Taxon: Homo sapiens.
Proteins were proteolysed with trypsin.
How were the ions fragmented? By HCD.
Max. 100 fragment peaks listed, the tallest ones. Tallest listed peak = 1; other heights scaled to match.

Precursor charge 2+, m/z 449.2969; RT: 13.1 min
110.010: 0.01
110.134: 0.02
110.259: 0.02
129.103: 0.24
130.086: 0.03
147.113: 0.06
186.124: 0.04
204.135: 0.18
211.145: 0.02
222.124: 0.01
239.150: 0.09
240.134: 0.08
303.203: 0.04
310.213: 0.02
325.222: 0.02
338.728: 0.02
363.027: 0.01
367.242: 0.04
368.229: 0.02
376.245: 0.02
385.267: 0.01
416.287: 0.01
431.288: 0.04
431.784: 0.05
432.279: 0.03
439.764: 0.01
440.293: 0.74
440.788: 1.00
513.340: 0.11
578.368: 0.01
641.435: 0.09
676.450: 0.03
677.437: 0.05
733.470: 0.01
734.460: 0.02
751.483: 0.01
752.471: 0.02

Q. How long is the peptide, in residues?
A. 8 residues in total.

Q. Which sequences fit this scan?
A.
1) QKKPLVGK (90%)

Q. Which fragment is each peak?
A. y1 = 147.113, y2 = 204.135, y3 = 303.203, y4 = 416.287, y5 = 513.340, y6 = 641.435, y7²⁺ = 385.267, b7 = 751.483, b7²⁺ = 376.245, y1-H2O = 129.103, y1-NH3 = 130.086, y2-H2O = 186.124, b2-H2O = 239.150, b2-NH3 = 240.134, b3-H2O = 367.242, b3-NH3 = 368.229, b5-NH3 = 578.368, b6-H2O = 676.450, b6-NH3 = 677.437, b6-H2O²⁺ = 338.728, b7-H2O = 733.470, b7-NH3 = 734.460, p-H2O²⁺ = 440.293, p-NH3²⁺ = 440.788, int. PL = 211.145, int. PLV = 310.213

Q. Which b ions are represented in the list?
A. b7.

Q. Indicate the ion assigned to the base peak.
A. For m/z 440.788, the assignment is p-NH3²⁺: the whole peptide after loss of ammonia.